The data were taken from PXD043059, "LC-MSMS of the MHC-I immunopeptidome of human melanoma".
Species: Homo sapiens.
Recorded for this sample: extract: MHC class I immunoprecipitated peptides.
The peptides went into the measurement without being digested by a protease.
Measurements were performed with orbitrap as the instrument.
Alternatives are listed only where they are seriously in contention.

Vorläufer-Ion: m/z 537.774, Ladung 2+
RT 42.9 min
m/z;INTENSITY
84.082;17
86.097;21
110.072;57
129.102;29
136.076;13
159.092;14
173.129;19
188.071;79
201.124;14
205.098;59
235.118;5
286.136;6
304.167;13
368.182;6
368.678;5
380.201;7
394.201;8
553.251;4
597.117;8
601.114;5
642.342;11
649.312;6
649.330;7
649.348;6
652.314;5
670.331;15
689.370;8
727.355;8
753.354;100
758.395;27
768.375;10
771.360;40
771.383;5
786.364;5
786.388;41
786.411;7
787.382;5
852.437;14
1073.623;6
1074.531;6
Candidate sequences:
#1 KM[Oxidation]GHTVTVW (high, 99%)
Formula: C48H75N13O13S; Calculated monoisotopic mass: 1073.5328 Da; Share of listed intensity explained: 30%; Taxon: Homo sapiens; Precursor neutral mass: 1073.533 Da; Stretches of unproven order: K1-T5
Labelled peaks: K-NH3 immonium = 84.082; H immonium = 110.072; W immonium = 159.092; y1 = 205.098; b5(2+) = 286.136; y2 = 304.167; b5-H2O = 553.251; a6 = 642.342; b6 = 670.331; b7 = 771.383; b8-H2O = 852.437